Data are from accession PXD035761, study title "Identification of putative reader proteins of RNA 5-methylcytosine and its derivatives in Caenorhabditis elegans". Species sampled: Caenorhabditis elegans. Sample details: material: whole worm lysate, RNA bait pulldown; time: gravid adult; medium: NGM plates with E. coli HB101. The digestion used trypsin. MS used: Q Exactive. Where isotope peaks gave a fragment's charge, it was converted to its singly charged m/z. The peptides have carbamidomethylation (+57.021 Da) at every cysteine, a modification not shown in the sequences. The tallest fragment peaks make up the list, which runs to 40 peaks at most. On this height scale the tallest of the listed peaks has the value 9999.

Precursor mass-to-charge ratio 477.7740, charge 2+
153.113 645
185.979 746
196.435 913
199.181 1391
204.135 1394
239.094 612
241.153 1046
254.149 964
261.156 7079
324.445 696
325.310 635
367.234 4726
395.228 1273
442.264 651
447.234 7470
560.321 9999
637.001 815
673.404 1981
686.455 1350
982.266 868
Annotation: {"204.135": "y2+ +GK", "261.156": "y3+ +G", "447.234": "y4+ +W", "560.321": "y5+ +L", "673.404": "y6+ +I", "395.228": "b4+", "254.149": "a3+", "367.234": "a4+"}
Possible identities:
* (pyro)-QGIILWGGK: 99%
Theoretical neutral mass: 953.5335 Da; Precursor error: -0.0 ppm; Matched intensity: 77%; Bonds covered: 5 of 8; Residues whose order the peaks leave open: Q1-I3, G8-K9